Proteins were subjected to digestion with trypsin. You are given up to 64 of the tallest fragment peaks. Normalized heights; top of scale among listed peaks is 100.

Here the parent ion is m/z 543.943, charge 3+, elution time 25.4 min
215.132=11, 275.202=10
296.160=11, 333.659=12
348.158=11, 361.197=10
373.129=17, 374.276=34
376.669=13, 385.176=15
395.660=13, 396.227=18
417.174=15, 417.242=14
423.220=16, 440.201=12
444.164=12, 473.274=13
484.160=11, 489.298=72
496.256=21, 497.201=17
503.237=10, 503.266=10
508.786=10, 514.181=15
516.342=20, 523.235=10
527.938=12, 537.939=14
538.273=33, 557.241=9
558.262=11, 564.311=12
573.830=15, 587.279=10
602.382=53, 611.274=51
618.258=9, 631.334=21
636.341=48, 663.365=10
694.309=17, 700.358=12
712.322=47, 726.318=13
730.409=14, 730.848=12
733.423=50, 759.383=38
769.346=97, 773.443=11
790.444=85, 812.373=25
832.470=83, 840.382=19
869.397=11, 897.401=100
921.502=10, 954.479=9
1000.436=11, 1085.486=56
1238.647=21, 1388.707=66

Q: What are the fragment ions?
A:
275.202  y2
374.276  y3
489.298  y4
602.382  y5
733.423  y6
790.444  y7
496.256  b4
611.274  b5
712.322  b6
769.346  b7
385.176  b7(2+)
840.382  b8
897.401  b9
694.309  b6-H2O
440.201  b9-H2O(2+)
537.939  p-H2O(3+)
538.273  p-NH3(3+)

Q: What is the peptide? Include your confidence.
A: [-17.0265]-QVREDTGAGMLDVKK
Match probability: 99%
Competing matches: none

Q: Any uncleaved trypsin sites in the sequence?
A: Uncut after R3 and K14; total 2.